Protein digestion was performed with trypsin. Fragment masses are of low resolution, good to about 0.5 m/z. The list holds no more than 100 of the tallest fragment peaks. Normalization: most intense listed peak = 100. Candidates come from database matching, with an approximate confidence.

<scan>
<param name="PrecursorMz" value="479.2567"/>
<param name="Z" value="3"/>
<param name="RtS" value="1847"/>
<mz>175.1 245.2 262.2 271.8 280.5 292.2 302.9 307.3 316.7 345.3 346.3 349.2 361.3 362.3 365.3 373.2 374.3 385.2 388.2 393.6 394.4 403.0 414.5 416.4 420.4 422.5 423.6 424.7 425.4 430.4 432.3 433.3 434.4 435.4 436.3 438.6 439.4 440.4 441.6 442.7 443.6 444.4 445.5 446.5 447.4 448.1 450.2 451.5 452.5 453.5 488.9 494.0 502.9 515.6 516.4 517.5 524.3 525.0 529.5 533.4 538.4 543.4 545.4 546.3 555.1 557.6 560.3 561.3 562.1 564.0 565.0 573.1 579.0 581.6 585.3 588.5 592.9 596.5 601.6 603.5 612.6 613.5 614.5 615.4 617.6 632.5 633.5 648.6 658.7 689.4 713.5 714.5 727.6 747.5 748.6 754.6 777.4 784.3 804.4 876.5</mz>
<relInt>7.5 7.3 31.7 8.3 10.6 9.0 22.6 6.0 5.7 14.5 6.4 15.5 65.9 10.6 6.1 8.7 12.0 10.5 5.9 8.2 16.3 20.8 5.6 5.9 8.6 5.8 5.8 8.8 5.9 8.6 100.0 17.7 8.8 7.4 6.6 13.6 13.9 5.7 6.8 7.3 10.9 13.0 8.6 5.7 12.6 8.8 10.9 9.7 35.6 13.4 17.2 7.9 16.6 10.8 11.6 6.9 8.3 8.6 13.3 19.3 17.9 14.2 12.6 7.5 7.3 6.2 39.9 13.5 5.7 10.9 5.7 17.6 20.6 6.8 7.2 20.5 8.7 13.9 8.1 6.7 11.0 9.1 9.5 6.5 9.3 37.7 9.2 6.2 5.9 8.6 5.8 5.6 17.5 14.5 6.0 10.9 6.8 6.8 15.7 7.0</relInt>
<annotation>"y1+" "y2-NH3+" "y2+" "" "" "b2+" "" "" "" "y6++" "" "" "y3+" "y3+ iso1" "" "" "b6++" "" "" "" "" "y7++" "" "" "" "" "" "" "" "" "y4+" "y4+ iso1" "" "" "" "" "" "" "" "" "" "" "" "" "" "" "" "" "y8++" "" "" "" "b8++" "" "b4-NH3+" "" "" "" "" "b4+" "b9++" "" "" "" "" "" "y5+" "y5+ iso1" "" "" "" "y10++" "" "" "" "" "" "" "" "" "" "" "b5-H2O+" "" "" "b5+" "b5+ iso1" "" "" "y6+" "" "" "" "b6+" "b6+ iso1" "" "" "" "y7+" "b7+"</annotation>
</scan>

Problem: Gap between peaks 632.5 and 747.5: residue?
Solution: The peaks are 115.0 apart, matching aspartate (D) with residue mass 115.0.

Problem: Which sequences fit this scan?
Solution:
#1 YKQLVDEQAVSR (almost certain)

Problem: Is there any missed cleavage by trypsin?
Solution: 1 altogether: after K2.